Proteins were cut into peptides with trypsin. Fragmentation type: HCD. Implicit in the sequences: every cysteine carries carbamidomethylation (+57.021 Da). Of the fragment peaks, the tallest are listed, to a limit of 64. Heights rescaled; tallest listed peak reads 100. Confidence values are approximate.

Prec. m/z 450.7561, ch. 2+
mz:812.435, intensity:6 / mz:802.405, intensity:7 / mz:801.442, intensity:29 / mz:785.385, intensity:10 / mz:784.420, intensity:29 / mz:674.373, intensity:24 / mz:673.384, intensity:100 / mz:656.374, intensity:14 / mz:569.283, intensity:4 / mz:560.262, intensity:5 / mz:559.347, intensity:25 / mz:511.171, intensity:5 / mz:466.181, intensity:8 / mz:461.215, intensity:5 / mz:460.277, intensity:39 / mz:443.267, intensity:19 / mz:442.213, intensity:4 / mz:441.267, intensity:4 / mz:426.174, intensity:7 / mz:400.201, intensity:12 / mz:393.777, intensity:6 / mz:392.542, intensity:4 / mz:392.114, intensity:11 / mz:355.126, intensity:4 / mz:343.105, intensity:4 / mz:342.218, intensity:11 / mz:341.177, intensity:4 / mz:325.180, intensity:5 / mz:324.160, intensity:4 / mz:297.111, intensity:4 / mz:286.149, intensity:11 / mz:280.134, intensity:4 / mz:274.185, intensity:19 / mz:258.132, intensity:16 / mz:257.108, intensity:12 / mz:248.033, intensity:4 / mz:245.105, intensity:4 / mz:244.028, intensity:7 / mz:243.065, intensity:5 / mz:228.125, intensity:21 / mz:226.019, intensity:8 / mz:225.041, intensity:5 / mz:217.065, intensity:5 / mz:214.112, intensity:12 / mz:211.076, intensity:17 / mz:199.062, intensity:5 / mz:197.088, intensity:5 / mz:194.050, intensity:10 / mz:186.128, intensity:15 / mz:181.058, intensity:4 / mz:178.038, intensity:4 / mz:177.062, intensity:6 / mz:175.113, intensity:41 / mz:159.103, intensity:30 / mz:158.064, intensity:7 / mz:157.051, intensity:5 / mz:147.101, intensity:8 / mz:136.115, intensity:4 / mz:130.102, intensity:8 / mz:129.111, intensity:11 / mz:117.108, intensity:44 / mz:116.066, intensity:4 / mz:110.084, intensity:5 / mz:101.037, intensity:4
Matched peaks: 129.11 R immonium | 175.11 y1 | 274.19 y2 | 324.16 b3-H2O | 400.20 NVW internal | 460.28 y3 | 559.35 y4 | 656.37 y5-NH3 | 673.38 y5 | 784.42 y6-NH3 | 801.44 y6
Putative peptide: VQNVWVR
Confidence: 99%
Other possibilities: none found
Mods: none; Explained intensity: 41%; Cleavages seen: 6 of 6; Order not fixed by the main ion series: none